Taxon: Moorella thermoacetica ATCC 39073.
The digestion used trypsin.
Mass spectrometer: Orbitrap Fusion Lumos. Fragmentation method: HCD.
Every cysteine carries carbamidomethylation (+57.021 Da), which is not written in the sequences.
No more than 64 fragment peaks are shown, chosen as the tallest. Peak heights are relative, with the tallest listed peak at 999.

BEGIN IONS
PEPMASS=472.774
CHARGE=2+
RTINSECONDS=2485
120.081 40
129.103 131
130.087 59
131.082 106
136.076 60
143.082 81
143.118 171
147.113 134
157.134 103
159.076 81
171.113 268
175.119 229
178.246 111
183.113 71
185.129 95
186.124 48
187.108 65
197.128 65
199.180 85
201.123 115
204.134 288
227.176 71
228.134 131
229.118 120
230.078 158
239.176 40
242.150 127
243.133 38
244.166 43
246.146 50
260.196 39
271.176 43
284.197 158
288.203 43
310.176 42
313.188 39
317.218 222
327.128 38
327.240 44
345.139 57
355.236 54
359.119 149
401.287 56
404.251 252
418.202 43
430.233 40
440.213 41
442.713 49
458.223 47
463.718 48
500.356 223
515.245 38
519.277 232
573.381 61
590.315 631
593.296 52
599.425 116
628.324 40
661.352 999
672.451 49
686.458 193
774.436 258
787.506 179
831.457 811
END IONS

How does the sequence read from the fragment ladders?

Precursor at m/z 472.774 and 2+, hence neutral mass 943.533 Da.

Start at 19.018 (water plus a proton) and follow the y series from the C-terminus:
y1 147.113: +128.095 = K
y2 204.134: +57.021 = G
y3 317.218: +113.084 = L/I
y4 404.251: +87.033 = S
y5 519.277: +115.026 = D
y6 590.315: +71.038 = A
y7 661.352: +71.037 = A
y8 774.436: +113.084 = L/I
y9 831.457: +57.021 = G
The whole peptide (MH+) lies 113.08 above the last y ion, matching L/I

b ladder, read from the N-terminal end, beginning with a proton (1.007):
b2 171.113: +170.106 = a gap that fits A + V, or G + L/I (order open)
b3 284.197: +113.084 = L/I
b4 355.236: +71.039 = A

Result: LGLAADSLGK, 943.534 Da (calculated). Telling L from I takes more than these masses.

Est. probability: 99%
Assignments:
m/z 129.103: y(1)-H2O
m/z 130.087: y(1)-NH3
m/z 143.082: internal-AA
m/z 143.118: a(2)
m/z 147.113: y(1)
m/z 157.134: internal-LA-CO
m/z 171.113: b(2)
m/z 183.113: internal-SL-H2O
m/z 185.129: internal-LA
m/z 186.124: y(2)-H2O
m/z 187.108: y(2)-NH3
m/z 201.123: internal-SL
m/z 204.134: y(2)
m/z 242.150: internal-GLA
m/z 284.197: b(3)
m/z 313.188: internal-GLAA
m/z 317.218: y(3)
m/z 327.240: a(4)
m/z 345.139: internal-AADS
m/z 355.236: b(4)
m/z 404.251: y(4)
m/z 519.277: y(5)
m/z 590.315: y(6)
m/z 661.352: y(7)
m/z 774.436: y(8)
m/z 831.457: y(9)